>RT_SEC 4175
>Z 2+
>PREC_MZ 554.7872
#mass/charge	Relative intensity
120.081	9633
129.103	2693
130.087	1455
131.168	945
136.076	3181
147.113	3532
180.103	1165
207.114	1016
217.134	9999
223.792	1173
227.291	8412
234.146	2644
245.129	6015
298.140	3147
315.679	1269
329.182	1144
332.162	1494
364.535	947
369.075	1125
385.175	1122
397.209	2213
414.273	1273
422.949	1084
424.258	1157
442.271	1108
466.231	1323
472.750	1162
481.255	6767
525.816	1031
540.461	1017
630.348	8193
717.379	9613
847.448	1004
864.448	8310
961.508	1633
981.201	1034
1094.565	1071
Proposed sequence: FPFSPAEVSK
Confidence: firm
Modified residues: none
Share of listed intensity explained: 72%
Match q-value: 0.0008
Measured neutral mass: 1107.560 Da
Peak labels: 120.08 -> Imm-F; 129.10 -> y1-H2O; 130.09 -> y1-NH3; 147.11 -> y1; 217.13 -> a2; 234.15 -> y2; 245.13 -> b2; 298.14 -> internal PAE; 315.68 -> y6^2; 332.16 -> internal PFS; 385.18 -> internal SPAE; 397.21 -> internal PAEV; 481.26 -> y9^2; 630.35 -> y6; 717.38 -> y7; 864.45 -> y8; 961.51 -> y9

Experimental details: In terms of species, the sample is from Arabidopsis thaliana. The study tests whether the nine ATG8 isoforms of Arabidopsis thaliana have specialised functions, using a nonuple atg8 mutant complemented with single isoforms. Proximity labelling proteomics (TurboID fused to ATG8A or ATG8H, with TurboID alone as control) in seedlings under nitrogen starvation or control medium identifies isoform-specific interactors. Sample details: strain: Col-0; material: seedlings, 7-day-old; extract: streptavidin pull-down of biotinylated proteins, on-bead trypsin digest. Protease used: trypsin. The peptide ions were fragmented by HCD; the mass spectrometer was Orbitrap Exploris 480.